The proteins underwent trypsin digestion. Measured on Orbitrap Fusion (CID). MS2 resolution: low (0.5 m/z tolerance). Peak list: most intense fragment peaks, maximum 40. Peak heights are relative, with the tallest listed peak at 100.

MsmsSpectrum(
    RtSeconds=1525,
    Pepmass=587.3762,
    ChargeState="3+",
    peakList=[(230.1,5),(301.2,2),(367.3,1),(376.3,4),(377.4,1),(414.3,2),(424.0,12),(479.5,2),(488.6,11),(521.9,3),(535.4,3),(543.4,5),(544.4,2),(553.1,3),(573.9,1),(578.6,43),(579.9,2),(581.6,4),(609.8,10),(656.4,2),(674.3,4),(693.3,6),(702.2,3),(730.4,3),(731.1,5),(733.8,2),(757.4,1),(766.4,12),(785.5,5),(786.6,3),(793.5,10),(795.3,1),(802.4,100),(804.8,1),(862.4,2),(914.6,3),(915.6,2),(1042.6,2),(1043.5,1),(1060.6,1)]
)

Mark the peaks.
{"376.3": "y1 +K[TMT6plex]", "424.0": "y3^2 +LK[TMT6plex]", "488.6": "y4^2 +E", "553.1": "y5^2 +E", "609.8": "y6^2 +L", "730.4": "y8^2 +LE", "301.2": "b1 +[TMT6plex]-A", "414.3": "b2 +L", "543.4": "b3 +E", "785.5": "b5 +LE", "914.6": "b6 +E", "581.6": "prec-H2O^3", "377.4": "y1+i", "544.4": "b3+i", "786.6": "b5+i", "915.6": "b6+i"}

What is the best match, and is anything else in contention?
[TMT6plex]-ALELEELK[TMT6plex]K[TMT6plex] (prob. 99%)

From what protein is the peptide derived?
Caldesmon (CALD1, Q05682), residues 562 to 570.